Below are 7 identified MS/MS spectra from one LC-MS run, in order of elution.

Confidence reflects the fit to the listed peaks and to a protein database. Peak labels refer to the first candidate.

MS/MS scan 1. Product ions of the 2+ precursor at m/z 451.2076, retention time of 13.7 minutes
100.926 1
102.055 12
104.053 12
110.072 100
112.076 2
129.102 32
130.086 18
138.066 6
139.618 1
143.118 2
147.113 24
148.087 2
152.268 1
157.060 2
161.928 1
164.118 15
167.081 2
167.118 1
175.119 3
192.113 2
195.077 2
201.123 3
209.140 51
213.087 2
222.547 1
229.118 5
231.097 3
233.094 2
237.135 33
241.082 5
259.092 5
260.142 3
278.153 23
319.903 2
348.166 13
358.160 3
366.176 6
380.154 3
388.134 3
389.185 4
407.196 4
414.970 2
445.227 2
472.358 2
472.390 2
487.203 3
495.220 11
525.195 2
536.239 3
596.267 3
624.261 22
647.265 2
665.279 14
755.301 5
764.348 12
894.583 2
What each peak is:
| m/z | ion |
|---|---|
| 147.113 | y1 +K |
| 278.153 | y2 +M |
| 407.196 | y3 +E |
| 536.239 | y4 +E |
| 665.279 | y5 +E |
| 764.348 | y6 +V |
| 237.135 | b2 +HV |
| 366.176 | b3 +E |
| 495.220 | b4 +E |
| 624.261 | b5 +E |
| 755.301 | b6 +M |
| 129.102 | y1-H2O |
| 130.086 | y1-NH3 |
| 260.142 | y2-H2O |
| 389.185 | y3-H2O |
| 647.265 | y5-H2O |
| 348.166 | b3-H2O |
| 209.140 | a2 |
| 596.267 | a5 |
| 201.123 | internal VE-CO |
| 229.118 | internal VE |
| 231.097 | internal EE-CO |
| 241.082 | internal EE-H2O |
| 259.092 | internal EE |
| 358.160 | internal VEE |
| 388.134 | internal EEE |
| 487.203 | internal VEEE |
| 102.055 | imm. E |
| 104.053 | imm. M |
| 110.072 | imm. H |
Candidate peptides:
- HVEEEMK, 99%
Chemical formula: C37H60N10O14S
Intensity explained: 87%
Bonds covered: 6 of 6

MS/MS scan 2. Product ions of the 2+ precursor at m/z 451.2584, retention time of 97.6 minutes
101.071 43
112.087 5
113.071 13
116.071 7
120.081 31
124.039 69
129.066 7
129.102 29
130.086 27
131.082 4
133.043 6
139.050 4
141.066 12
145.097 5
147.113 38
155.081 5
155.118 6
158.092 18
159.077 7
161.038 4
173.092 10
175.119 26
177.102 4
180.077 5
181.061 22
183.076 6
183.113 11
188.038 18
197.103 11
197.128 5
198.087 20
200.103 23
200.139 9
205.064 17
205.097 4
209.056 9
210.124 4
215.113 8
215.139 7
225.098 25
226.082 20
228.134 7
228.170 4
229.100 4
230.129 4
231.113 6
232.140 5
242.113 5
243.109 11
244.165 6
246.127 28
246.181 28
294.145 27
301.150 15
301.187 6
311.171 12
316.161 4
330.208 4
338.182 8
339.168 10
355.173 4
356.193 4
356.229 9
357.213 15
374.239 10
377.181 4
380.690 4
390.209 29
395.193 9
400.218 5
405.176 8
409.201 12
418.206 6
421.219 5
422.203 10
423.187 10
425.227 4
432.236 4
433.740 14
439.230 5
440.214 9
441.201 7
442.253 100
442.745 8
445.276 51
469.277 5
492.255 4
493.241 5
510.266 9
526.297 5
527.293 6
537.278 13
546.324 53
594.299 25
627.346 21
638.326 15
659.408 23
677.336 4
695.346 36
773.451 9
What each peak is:
| m/z | ion |
|---|---|
| 147.113 | y1 +K |
| 246.181 | y2 +V |
| 374.239 | y3 +Q |
| 445.276 | y4 +A |
| 546.324 | y5 +T |
| 659.408 | y6 +L |
| 330.208 | y6^2 |
| 773.451 | y7 +N |
| 243.109 | b2 +QN |
| 356.193 | b3 +L |
| 129.102 | y1-H2O |
| 130.086 | y1-NH3 |
| 228.170 | y2-H2O |
| 356.229 | y3-H2O |
| 357.213 | y3-NH3 |
| 225.098 | b2-H2O |
| 226.082 | b2-NH3 |
| 338.182 | b3-H2O |
| 339.168 | b3-NH3 |
| 439.230 | b4-H2O |
| 440.214 | b4-NH3 |
| 510.266 | b5-H2O |
| 638.326 | b6-H2O |
| 101.071 | a1 |
| 215.113 | a2 |
| 442.253 | p-H2O^2 |
| 442.745 | p-NH3^2 |
| 301.150 | internal TAQ |
| 400.218 | internal NLTA |
Candidate peptides:
- QNLTAQVK, 99%
Chemical formula: C38H68N12O13
Intensity explained: 43%
Bonds covered: 7 of 7
Likely interfering peptide: GM(+15.99)TGFGTGR [z=2] - y1 175.119, b2 205.064, y2 232.140, y4 390.209, y5 537.278, y6 594.299, y7 695.346

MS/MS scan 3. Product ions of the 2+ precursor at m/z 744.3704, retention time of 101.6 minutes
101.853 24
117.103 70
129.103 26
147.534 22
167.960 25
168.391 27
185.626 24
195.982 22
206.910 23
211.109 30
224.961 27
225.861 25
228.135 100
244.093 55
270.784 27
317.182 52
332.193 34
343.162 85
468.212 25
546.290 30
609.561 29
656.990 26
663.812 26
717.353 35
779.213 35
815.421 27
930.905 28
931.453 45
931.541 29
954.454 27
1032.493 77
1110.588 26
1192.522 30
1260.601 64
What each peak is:
| m/z | ion |
|---|---|
| 332.193 | y3 +NAK |
| 717.353 | y7 |
| 931.453 | y9 +DV |
| 1032.493 | y10 +T |
| 1260.601 | y12 +DL |
| 228.135 | b2 +VQ |
| 343.162 | b3 +D |
| 129.103 | y1-H2O |
| 211.109 | b2-NH3 |
Candidate peptides:
- VQDLTDVNEAANAK, 90%
Chemical formula: C61H102N18O25
Intensity explained: 39%
Bonds covered: 6 of 13

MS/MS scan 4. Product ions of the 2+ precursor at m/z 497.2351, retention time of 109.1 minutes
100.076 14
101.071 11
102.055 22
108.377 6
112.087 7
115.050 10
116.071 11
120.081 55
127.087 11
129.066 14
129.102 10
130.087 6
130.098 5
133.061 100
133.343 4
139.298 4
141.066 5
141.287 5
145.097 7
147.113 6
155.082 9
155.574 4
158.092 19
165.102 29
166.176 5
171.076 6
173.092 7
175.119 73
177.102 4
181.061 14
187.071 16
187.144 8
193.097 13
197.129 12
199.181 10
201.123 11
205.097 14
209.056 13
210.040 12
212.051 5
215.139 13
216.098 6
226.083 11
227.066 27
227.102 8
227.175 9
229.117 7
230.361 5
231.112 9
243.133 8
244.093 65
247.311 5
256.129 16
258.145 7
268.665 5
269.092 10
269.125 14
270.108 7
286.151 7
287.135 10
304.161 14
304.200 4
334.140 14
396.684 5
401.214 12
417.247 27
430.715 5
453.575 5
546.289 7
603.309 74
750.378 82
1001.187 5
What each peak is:
| m/z | ion |
|---|---|
| 175.119 | y1 +R |
| 304.161 | y2 +E |
| 417.247 | y3 +I |
| 546.289 | y4 +E |
| 603.309 | y5 +G |
| 750.378 | y6 +F |
| 244.093 | b2 +DQ |
| 158.092 | y1-NH3 |
| 286.151 | y2-H2O |
| 287.135 | y2-NH3 |
| 430.715 | y7-H2O^2 |
| 226.083 | b2-H2O |
| 227.066 | b2-NH3 |
| 216.098 | a2 |
| 177.102 | internal FG-CO |
| 187.071 | internal GE |
| 205.097 | internal FG |
| 215.139 | internal EI-CO |
| 243.133 | internal EI |
| 334.140 | internal FGE |
| 101.071 | imm. Q |
| 102.055 | imm. E |
| 112.087 | imm. R-NH3 |
| 120.081 | imm. F |
Candidate peptides:
- DQFGEIER, 99%
Chemical formula: C42H64N12O16
Intensity explained: 54%
Bonds covered: 6 of 7

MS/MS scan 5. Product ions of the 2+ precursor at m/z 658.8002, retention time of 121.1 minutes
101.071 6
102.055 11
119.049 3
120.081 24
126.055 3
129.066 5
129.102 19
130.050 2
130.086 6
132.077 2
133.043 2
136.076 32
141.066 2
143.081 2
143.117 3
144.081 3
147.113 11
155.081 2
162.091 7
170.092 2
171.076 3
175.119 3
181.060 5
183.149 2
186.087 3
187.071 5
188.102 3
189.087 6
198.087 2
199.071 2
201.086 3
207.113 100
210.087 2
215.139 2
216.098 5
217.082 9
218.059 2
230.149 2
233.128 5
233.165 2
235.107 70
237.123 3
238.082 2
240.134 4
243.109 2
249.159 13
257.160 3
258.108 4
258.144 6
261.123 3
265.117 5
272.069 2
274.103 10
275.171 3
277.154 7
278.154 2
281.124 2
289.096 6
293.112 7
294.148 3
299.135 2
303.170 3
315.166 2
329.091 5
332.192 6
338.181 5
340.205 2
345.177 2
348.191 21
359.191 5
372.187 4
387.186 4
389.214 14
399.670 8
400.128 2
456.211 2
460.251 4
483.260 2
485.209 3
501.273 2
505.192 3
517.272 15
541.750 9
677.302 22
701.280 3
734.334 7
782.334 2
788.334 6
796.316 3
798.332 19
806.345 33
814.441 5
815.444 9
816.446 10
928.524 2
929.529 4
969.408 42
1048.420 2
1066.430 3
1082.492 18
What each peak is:
| m/z | ion |
|---|---|
| 147.113 | y1 +K |
| 275.171 | y2 +Q |
| 332.192 | y3 +G |
| 389.214 | y4 +G |
| 460.251 | y5 +A |
| 517.272 | y6 +G |
| 677.302 | y7 +C(+57.02) |
| 806.345 | y8 +E |
| 969.408 | y9 +Y |
| 485.209 | y9^2 |
| 1082.492 | y10 +L |
| 541.750 | y10^2 |
| 235.107 | b2 +SF |
| 348.191 | b3 +L |
| 129.102 | y1-H2O |
| 130.086 | y1-NH3 |
| 257.160 | y2-H2O |
| 258.144 | y2-NH3 |
| 315.166 | y3-NH3 |
| 372.187 | y4-NH3 |
| 788.334 | y8-H2O |
| 207.113 | a2 |
| 129.066 | internal GA |
| 186.087 | internal GQ |
| 218.059 | internal C(+57.02)G |
| 243.109 | internal GGQ |
| 249.159 | internal LY-CO |
| 265.117 | internal YE-CO |
| 277.154 | internal LY |
| 289.096 | internal C(+57.02)GA |
| 293.112 | internal YE |
| 101.071 | imm. Q |
| 102.055 | imm. E |
| 120.081 | imm. F |
| 133.043 | imm. C(cam) |
| 136.076 | imm. Y |
Candidate peptides:
- SFLYEC(+57.02)GAGGQK, 99%
Chemical formula: C57H85N15O19S
Intensity explained: 69%
Bonds covered: 10 of 11

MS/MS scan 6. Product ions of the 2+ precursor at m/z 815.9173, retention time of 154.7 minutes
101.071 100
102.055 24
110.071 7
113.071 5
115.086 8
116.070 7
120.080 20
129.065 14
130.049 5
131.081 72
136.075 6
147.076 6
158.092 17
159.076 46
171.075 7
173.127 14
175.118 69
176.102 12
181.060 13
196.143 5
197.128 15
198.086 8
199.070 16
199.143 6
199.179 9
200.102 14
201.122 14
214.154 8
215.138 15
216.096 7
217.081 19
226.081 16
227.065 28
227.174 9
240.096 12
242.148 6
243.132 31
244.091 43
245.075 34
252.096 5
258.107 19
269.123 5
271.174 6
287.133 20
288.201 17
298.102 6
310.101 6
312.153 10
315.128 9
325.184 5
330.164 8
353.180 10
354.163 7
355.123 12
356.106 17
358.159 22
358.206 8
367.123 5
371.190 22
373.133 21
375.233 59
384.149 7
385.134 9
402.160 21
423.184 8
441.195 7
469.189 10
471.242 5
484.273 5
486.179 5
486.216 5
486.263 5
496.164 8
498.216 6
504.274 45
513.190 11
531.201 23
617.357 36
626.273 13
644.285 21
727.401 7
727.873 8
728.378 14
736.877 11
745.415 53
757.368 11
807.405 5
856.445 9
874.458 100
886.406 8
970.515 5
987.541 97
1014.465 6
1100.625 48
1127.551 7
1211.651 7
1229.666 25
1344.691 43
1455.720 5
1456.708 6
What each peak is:
| m/z | ion |
|---|---|
| 175.118 | y1 +R |
| 288.201 | y2 +L |
| 375.233 | y3 +S |
| 504.274 | y4 +E |
| 617.357 | y5 +I |
| 745.415 | y6 +Q |
| 874.458 | y7 +E |
| 987.541 | y8 +L |
| 1100.625 | y9 +L |
| 1229.666 | y10 +E |
| 1344.691 | y11 +D |
| 736.877 | y12^2 +Q |
| 159.076 | b2 +SA |
| 287.133 | b3 +Q |
| 402.160 | b4 +D |
| 531.201 | b5 +E |
| 644.285 | b6 +L |
| 757.368 | b7 +L |
| 886.406 | b8 +E |
| 1014.465 | b9 +Q |
| 1127.551 | b10 +I |
| 1456.708 | b13 +ESL |
| 158.092 | y1-NH3 |
| 271.174 | y2-NH3 |
| 358.206 | y3-NH3 |
| 486.263 | y4-H2O |
| 727.401 | y6-H2O |
| 856.445 | y7-H2O |
| 970.515 | y8-NH3 |
| 1211.651 | y10-H2O |
| 1455.720 | y12-NH3 |
| 727.873 | y12-H2O^2 |
| 269.123 | b3-H2O |
| 384.149 | b4-H2O |
| 385.134 | b4-NH3 |
| 513.190 | b5-H2O |
| 626.273 | b6-H2O |
| 131.081 | a2 |
| 807.405 | p-NH3^2 |
| 173.127 | internal SL-CO |
| 199.070 | internal ES-H2O |
| 199.179 | internal LL-CO |
| 200.102 | internal AQ |
| 201.122 | internal SL |
| 214.154 | internal QI-CO |
| 215.138 | internal EL-CO |
| 216.096 | internal QD-CO |
| 217.081 | internal ES |
| 227.065 | internal DE-H2O |
| 227.174 | internal LL |
| 240.096 | internal EQ-H2O |
| 242.148 | internal QI |
| 243.132 | internal EL |
| 244.091 | internal QD |
| 245.075 | internal DE |
| 258.107 | internal EQ |
| 312.153 | internal IES-H2O |
| 315.128 | internal AQD |
| 330.164 | internal IES |
| 353.180 | internal LEQ-H2O |
| 355.123 | internal QDE-H2O |
| 358.159 | internal DEL |
| 371.190 | internal LEQ |
| 373.133 | internal QDE |
| 471.242 | internal DELL |
| 484.273 | internal LLEQ |
| 486.216 | internal QDEL |
| 101.071 | imm. Q |
| 102.055 | imm. E |
| 728.378 | y12-H2O^2+i |
Candidate peptides:
- SAQDELLEQIESLR, 99%
Chemical formula: C68H115N19O27
Intensity explained: 86%
Bonds covered: 12 of 13

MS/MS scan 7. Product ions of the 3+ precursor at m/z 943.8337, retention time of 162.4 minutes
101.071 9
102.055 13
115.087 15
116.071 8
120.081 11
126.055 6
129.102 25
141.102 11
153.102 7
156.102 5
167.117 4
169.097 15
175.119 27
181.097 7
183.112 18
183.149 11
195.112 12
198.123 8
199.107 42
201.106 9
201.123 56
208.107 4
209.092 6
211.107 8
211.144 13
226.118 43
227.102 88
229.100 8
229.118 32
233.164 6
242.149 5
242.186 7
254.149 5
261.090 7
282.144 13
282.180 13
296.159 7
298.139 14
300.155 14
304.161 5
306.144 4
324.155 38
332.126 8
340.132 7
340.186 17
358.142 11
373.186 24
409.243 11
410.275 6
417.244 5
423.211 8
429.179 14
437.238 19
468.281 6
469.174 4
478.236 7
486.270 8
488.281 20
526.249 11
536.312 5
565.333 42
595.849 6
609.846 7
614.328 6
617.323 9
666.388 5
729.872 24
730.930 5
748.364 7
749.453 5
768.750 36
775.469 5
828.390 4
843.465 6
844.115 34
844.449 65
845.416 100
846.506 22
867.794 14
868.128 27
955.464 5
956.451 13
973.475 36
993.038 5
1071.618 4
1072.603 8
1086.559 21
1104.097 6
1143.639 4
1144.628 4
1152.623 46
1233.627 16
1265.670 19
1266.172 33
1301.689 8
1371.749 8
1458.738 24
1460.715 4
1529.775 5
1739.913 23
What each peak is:
| m/z | ion |
|---|---|
| 175.119 | y1 +R |
| 304.161 | y2 +E |
| 417.244 | y3 +I |
| 488.281 | y4 +A |
| 617.323 | y5 +E |
| 748.364 | y6 +M |
| 845.416 | y7 +P |
| 423.211 | y7^2 |
| 973.475 | y8 +Q |
| 1086.559 | y9 +I |
| 1233.627 | y10 +F |
| 1458.738 | y12 +PQ |
| 729.872 | y12^2 |
| 1529.775 | y13 +A |
| 1739.913 | y15 +PL |
| 1104.097 | y19^2 |
| 1152.623 | y20^2 +P |
| 1265.670 | y22^2 +PE |
| 844.115 | y22^3 |
| 867.794 | y23^3 +A |
| 229.118 | b2 +EV |
| 300.155 | b3 +A |
| 526.249 | b5 +PE |
| 1371.749 | b13 |
| 993.038 | b18^2 |
| 828.390 | y7-NH3 |
| 955.464 | y8-H2O |
| 956.451 | y8-NH3 |
| 478.236 | y8-H2O^2 |
| 211.107 | b2-H2O |
| 282.144 | b3-H2O |
| 102.055 | a1 |
| 201.123 | a2 |
| 282.180 | internal PLA |
| 298.139 | internal APE |
| 306.144 | internal PEP-H2O |
| 324.155 | internal PEP |
| 332.126 | internal MEA |
| 340.132 | internal PME-H2O |
| 340.186 | internal PEL |
| 358.142 | internal PME |
| 373.186 | internal PQF |
| 410.275 | internal KPLA |
| 429.179 | internal PMEA |
| 437.238 | internal PPEL |
| 468.281 | internal PELK |
| 486.270 | internal PQFI |
| 565.333 | internal PPELK |
| 614.328 | internal PQFIQ |
| 101.071 | imm. Q |
| 120.081 | imm. F |
| 844.449 | y22^3+i |
| 868.128 | y23^3+i |
| 1266.172 | y22^2+i |
Candidate peptides:
- EVAPEPPELKPLAPQFIQPMEAIER, 99%
Chemical formula: C129H205N31O38S
Intensity explained: 65%
Bonds covered: 17 of 24
Protein match: Prion-like-, putative (Bma-ketn-1, A0A4E9FQM8)

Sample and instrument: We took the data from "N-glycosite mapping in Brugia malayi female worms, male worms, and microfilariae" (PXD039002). The origin of the sample is Brugia malayi. The sample: material: whole worms; time: adult male; treatment: PNGase F deglycosylation in 18O water; extract: total tryptic peptides (no enrichment). The proteins had been digested by trypsin. MS instrument: Q Exactive.